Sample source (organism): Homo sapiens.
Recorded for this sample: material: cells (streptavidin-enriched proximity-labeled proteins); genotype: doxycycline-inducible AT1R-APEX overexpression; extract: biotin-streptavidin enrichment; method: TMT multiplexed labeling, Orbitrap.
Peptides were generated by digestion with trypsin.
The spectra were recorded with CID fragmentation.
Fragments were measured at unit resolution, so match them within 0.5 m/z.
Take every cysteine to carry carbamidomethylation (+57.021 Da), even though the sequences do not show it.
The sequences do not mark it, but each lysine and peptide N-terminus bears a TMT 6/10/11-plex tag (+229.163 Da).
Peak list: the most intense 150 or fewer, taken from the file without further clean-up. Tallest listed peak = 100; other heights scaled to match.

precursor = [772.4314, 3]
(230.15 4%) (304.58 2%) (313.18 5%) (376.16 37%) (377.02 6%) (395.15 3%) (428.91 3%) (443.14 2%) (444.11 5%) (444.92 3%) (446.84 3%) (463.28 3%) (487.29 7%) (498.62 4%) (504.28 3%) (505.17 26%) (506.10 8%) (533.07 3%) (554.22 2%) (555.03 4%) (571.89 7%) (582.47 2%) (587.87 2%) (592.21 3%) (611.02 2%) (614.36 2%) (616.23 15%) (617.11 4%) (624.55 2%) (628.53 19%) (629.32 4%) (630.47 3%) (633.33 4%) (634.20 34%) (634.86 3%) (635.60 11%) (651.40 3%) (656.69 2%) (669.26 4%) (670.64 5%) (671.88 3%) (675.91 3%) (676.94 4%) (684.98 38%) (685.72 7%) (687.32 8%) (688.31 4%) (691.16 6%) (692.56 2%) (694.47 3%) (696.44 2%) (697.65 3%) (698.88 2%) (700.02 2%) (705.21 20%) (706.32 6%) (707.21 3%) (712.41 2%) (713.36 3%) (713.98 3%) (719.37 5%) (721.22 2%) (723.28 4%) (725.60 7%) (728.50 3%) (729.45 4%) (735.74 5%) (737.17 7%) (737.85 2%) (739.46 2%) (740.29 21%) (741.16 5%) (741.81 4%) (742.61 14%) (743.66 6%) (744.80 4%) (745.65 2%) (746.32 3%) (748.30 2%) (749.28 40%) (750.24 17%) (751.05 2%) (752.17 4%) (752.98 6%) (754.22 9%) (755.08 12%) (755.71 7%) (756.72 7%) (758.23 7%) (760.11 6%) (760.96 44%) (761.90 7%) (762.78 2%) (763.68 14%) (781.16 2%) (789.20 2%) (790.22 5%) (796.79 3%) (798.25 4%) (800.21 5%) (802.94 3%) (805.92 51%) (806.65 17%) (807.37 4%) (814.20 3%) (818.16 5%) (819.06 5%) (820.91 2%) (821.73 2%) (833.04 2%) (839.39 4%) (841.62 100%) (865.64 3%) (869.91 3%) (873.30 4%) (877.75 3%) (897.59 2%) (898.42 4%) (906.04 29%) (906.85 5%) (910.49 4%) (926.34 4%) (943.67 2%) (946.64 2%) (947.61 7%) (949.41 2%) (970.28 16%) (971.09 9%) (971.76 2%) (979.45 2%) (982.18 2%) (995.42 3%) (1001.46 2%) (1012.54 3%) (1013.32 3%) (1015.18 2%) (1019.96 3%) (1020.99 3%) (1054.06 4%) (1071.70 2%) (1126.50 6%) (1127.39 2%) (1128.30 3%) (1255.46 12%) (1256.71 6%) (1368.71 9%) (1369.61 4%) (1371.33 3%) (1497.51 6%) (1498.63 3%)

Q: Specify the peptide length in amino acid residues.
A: A total of 16 residues.

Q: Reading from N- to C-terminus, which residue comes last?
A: K (lysine).

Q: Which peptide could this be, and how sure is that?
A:
- TLPQQESLEIELAEEK | 99%

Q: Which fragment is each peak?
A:
- 376.16: y1
- 505.17: y2
- 634.20: y3
- 705.21: y4
- 444.11: b2
- 669.26: b4
- 926.34: b6
- 1126.50: b8
- 1255.46: b9
- 628.53: b9²⁺
- 1368.71: b10
- 684.98: b10²⁺
- 749.28: b11²⁺
- 805.92: b12²⁺
- 841.62: b13²⁺
- 906.04: b14²⁺
- 970.28: b15²⁺
- 616.23: y3-H2O
- 687.32: y4-H2O
- 995.42: b7-H2O
- 740.29: b11-H2O²⁺
- 377.02: y1 iso1
- 506.10: y2 iso1
- 617.11: y3-H2O iso1
- 706.32: y4 iso1
- 1127.39: b8 iso1
- 1369.61: b10 iso1

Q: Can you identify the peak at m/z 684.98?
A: It is b10²⁺ at m/z 684.98: the first 10 residues (TLPQQESLEI), charge 2+.